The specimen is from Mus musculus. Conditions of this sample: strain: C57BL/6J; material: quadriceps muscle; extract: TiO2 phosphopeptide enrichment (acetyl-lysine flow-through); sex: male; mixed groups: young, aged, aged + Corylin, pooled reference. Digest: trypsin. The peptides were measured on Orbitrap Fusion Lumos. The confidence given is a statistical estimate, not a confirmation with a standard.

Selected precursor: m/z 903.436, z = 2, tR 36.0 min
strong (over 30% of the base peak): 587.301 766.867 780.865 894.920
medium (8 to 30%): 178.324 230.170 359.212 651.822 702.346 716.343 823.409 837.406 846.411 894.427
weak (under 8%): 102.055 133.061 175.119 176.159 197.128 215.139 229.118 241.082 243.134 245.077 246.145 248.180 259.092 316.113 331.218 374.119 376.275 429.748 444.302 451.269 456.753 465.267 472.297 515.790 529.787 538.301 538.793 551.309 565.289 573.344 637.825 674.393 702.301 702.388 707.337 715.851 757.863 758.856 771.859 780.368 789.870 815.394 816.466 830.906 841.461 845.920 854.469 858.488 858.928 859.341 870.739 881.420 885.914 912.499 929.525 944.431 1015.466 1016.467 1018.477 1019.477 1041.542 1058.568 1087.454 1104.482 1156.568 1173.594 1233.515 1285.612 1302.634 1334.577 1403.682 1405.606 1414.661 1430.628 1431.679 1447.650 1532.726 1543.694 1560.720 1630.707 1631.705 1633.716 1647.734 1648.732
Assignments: 133.061 is y1; 246.145 is y2; 1104.482 is y9; 1233.515 is y10; 1334.577 is y11; 1447.650 is y12; 359.212 is b1; 472.297 is b2; 573.344 is b3; 702.388 is b4; 858.488 is b5; 929.525 is b6; 465.267 is b6²⁺; 1058.568 is b7; 529.787 is b7²⁺; 1173.594 is b8; 587.301 is b8²⁺; 1302.634 is b9; 651.822 is b9²⁺; 1431.679 is b10; 716.343 is b10²⁺; 1560.720 is b11; 780.865 is b11²⁺; 837.406 is b12²⁺; 229.118 is y2-NH3; 1087.454 is y9-NH3; 1430.628 is y12-NH3; 841.461 is b5-NH3; 912.499 is b6-NH3; 456.753 is b6-NH3²⁺; 1041.542 is b7-NH3; 1156.568 is b8-NH3; 1285.612 is b9-NH3; 1414.661 is b10-NH3; 707.337 is b10-H2O²⁺; 1543.694 is b11-NH3; 771.859 is b11-H2O²⁺; 331.218 is a1; 444.302 is a2; 674.393 is a4; 1403.682 is a10; 1532.726 is a11; 894.427 is p-H2O²⁺; 894.920 is p-NH3²⁺; 197.128 is int LT-H2O; 215.139 is int LT; 241.082 is int EE-H2O; 243.134 is int EI; 245.077 is int ED; 259.092 is int EE; 316.113 is int AED; 374.119 is int EDE; 102.055 is Imm-E; 230.170 is whole tag
Peptide candidates:
  (tmt)-ELTERAEDEEEIN	secure
Formula: C71[13C]4H121N18[15N]O32; Calculated monoisotopic mass: 1804.8530 Da; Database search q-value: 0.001; Protein match: Myosin-4 (Myh4, Q5SX39); Protein's organism: Mus musculus